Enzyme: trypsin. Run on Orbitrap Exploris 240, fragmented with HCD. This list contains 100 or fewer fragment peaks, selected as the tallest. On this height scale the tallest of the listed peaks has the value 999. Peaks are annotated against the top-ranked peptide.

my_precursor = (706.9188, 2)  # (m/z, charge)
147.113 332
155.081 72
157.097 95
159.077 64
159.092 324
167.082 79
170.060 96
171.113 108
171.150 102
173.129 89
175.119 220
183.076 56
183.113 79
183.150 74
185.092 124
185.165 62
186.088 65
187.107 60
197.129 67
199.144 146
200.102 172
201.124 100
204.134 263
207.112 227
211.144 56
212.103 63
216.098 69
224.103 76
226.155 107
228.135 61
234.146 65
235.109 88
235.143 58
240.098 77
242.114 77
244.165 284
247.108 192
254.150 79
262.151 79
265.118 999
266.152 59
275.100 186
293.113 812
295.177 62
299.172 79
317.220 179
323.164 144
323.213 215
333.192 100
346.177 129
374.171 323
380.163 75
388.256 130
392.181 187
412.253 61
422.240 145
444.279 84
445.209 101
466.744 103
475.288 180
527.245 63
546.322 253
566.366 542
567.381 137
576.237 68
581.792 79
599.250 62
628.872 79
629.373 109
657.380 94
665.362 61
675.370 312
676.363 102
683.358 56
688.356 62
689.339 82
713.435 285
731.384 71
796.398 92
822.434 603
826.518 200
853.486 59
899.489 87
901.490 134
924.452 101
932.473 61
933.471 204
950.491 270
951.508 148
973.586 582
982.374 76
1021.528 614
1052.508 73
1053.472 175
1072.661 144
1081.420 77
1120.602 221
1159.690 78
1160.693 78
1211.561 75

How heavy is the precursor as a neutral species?
1411.823 Da, calculated as (m/z − 1.00728) × 2.

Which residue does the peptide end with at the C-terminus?
Lysine (K).

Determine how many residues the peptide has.
13 amino acid residues.

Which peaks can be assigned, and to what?
* 147.113 = y1 +K
* 244.165 = y2 +P
* 566.366 = y5 +PPK
* 713.435 = y6 +F
* 826.518 = y7 +I
* 973.586 = y8 +F
* 1072.661 = y9 +V
* 1159.690 = y10 +S
* 628.872 = y11^2+ +P
* 657.380 = y12^2+ +G
* 157.097 = b2 +VG
* 254.150 = b3 +P
* 422.240 = b5-18
* 226.155 = a3
* 629.373 = y11^2+ isotope
* 1160.693 = y10 isotope

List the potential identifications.
VGPSVFIFPPKPK
Assignment confidence: 99%

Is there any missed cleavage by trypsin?
No, none.